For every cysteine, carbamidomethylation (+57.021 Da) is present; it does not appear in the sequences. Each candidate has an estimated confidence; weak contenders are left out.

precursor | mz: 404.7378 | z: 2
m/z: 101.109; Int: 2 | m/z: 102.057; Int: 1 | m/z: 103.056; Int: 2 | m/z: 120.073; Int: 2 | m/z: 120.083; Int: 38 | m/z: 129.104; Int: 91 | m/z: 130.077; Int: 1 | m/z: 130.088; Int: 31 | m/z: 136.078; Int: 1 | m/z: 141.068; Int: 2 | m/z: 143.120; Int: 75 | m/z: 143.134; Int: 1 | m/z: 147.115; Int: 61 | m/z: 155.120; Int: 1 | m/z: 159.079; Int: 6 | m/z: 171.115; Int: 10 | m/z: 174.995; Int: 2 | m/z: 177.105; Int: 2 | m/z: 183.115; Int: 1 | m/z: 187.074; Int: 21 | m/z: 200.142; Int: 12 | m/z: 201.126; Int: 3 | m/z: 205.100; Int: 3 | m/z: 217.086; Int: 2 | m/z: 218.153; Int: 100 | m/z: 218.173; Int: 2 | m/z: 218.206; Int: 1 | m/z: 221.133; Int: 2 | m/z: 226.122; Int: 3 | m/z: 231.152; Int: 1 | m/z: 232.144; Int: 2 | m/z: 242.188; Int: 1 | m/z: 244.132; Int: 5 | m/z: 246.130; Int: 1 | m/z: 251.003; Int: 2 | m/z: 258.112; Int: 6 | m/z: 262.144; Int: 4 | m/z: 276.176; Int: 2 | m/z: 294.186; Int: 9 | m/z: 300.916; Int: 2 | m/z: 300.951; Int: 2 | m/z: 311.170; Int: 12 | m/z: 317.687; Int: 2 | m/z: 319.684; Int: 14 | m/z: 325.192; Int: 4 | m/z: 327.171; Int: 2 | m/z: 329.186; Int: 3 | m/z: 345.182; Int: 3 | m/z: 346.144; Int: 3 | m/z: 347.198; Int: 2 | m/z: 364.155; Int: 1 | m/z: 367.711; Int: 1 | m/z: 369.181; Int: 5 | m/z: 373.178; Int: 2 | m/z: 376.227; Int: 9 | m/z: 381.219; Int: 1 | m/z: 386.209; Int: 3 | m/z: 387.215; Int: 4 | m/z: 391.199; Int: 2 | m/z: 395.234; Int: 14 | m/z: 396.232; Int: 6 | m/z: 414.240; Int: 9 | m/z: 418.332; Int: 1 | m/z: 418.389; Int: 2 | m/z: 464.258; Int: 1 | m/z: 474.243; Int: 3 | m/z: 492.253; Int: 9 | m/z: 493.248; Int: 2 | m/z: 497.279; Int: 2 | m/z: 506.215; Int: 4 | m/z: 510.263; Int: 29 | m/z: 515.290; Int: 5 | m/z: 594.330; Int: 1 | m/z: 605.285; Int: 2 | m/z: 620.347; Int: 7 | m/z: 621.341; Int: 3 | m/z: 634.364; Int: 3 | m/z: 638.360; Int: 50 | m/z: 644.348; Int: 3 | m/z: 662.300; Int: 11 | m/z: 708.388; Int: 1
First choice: GLKDTFK
Certainty: confident, 99%
Other possibilities: none close
Formula: C37H61N9O11
Calculated monoisotopic mass: 807.4491 Da
Error: +14.8 ppm
Cleavages seen: 6 of 6
From protein: FAD:protein FMN transferase (RAK27_12655, A0AAW9K188)
Precursor neutral mass: 807.461 Da
Residues whose order the peaks leave open: none
Fragment assignments: Imm-K 101.109; Imm-F 120.083; y1-H2O 129.104; y1-NH3 130.088; a2 143.120; y1 147.115; b2 171.115; int(DT) 217.086; int(LK) 242.188; int(KD) 244.132; y2-H2O 276.176; y2 294.186; y5-NH3 2+ 311.170; y5 2+ 319.684; int(KDT-H2O) 327.171; int(KDT) 345.182; int(DTF-H2O) 346.144; int(DTF) 364.155; y6-NH3 2+ 367.711; y6 2+ 376.227; y3 395.234; b4-H2O 396.232; b4 414.240; y4-H2O 492.253; b5-H2O 497.279; y4 510.263; b5 515.290; y5-H2O 620.347; y5 638.360; b6-H2O 644.348

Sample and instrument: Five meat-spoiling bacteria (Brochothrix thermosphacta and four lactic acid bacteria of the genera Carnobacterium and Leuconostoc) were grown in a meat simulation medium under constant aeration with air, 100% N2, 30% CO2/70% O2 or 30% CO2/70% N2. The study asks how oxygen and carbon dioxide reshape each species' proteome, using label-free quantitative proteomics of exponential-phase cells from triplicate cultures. Conditions of this sample: material: bacterial cells; medium: meat simulation medium; time: exponential growth phase. Proteins were digested with trypsin. Precursors were fragmented using HCD; instrument: Q Exactive HF-X.